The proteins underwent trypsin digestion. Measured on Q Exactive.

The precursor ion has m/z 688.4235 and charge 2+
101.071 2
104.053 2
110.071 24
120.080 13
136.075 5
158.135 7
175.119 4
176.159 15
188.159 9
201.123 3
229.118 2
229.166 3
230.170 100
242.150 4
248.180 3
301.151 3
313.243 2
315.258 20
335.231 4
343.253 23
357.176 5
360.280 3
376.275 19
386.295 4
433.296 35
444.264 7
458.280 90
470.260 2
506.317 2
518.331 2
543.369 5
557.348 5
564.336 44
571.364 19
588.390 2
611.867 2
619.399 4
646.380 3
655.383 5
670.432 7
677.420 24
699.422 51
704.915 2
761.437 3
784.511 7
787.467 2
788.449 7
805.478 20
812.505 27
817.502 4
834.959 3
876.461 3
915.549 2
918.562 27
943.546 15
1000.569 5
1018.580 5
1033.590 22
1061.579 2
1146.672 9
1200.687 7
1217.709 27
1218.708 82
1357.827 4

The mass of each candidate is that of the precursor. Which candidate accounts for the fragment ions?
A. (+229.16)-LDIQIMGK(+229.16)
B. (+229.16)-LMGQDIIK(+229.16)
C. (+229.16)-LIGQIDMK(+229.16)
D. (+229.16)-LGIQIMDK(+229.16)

A, (+229.16)-LDIQIMGK(+229.16).

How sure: very strong, 99%
Fragment matches: 101.07 imm. Q, 104.05 imm. M, 201.12 internal DI-CO, 229.12 internal DI, 230.17 intact tag, 242.15 internal IQ, 315.26 a1, 343.25 b1, 357.18 internal DIQ, 376.28 y1, 433.30 y2, 458.28 b2, 470.26 internal DIQI, 543.37 a3, 564.34 y3, 571.36 b3, 677.42 y4, 699.42 b4, 784.51 a5, 788.45 y5-NH3, 805.48 y5, 812.51 b5, 915.55 a6, 918.56 y6, 943.55 b6, 1000.57 b7, 1033.59 y7